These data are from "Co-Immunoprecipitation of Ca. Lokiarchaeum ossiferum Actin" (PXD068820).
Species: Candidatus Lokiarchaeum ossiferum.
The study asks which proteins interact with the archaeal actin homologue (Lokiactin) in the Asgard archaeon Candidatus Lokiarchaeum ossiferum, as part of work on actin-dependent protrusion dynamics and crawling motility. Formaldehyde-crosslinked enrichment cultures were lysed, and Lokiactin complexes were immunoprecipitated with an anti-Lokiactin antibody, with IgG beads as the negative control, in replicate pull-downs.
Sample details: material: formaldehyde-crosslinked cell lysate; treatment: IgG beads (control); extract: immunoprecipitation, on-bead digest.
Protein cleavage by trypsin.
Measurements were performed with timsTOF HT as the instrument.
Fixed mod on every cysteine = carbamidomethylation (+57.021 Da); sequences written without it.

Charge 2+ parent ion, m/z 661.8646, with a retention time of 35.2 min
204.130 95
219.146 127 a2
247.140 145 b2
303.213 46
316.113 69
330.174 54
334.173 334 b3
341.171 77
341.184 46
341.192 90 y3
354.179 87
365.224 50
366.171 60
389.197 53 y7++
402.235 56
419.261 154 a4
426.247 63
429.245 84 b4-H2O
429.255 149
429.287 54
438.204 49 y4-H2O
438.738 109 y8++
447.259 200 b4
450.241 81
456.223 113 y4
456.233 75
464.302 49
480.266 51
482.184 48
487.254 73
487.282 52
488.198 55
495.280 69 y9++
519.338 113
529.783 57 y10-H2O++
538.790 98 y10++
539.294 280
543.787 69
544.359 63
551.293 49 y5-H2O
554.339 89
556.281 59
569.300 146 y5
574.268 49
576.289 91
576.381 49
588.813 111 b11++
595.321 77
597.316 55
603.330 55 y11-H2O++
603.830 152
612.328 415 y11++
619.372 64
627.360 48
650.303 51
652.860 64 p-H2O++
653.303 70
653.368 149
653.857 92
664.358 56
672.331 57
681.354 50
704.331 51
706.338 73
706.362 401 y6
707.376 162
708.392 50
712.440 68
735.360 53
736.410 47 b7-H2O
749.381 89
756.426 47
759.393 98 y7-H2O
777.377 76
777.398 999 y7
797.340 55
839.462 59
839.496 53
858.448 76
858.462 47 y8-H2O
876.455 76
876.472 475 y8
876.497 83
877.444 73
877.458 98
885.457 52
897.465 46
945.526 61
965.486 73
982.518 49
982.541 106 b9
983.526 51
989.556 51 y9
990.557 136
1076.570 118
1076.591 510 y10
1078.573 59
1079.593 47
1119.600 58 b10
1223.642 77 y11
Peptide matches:
1) VFSIVAHIDHGK	0.99
PTMs: none
Source protein: Elongation factor 2 (NEF87_001175, A0ABY6HN09)
Organism: Candidatus Lokiarchaeum
Residues whose order the peaks leave open: none